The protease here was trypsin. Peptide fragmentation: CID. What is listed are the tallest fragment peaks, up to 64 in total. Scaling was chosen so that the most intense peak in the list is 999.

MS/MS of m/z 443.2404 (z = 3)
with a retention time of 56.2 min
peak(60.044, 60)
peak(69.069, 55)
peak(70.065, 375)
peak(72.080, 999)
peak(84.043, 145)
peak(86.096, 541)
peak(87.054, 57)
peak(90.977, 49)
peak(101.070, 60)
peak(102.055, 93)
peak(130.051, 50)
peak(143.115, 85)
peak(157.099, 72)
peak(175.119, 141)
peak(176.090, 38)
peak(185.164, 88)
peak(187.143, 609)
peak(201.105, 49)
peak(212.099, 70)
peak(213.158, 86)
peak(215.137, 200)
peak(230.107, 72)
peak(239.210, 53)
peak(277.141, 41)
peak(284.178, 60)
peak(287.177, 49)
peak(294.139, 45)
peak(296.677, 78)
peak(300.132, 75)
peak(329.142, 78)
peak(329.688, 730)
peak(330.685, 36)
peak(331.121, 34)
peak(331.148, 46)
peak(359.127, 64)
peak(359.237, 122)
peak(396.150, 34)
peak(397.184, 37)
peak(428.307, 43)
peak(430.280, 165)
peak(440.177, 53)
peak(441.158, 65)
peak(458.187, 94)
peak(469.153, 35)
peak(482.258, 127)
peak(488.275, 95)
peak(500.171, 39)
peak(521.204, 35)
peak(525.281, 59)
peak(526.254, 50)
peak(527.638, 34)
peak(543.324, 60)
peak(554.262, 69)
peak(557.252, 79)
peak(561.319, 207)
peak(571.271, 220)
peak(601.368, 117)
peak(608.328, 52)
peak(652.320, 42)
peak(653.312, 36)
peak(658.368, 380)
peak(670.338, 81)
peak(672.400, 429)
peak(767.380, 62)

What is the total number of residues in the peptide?
Residues: 12.

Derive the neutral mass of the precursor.
Computed: 1326.699 Da. Method: (m/z − 1.00728) × 3.

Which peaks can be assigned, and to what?
175.119	y1
359.237	y3
430.280	y4
561.319	y5
658.368	y6
329.688	y6 2+
213.158	b2
571.271	b5
670.338	b6
767.380	b7
652.320	b6-H2O
653.312	b6-NH3
185.164	a2
329.142	internal DNV
458.187	internal VEDN
70.065	imm(P)
72.080	imm(V)
84.043	imm(E-H2O)
86.096	imm(L/I)
87.054	imm(N)
102.055	imm(E)

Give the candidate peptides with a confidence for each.
IVEDNVPMAIAR [high, 99%]

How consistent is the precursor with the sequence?
Error in ppm: +2.1 (calculated m/z 443.2395).

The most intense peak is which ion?
m/z 72.080 is imm(V): the immonium ion of valine.

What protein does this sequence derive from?
Uncharacterized protein (HFX_1950, I3R5Y6), residues 107 to 118.

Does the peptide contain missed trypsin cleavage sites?
None.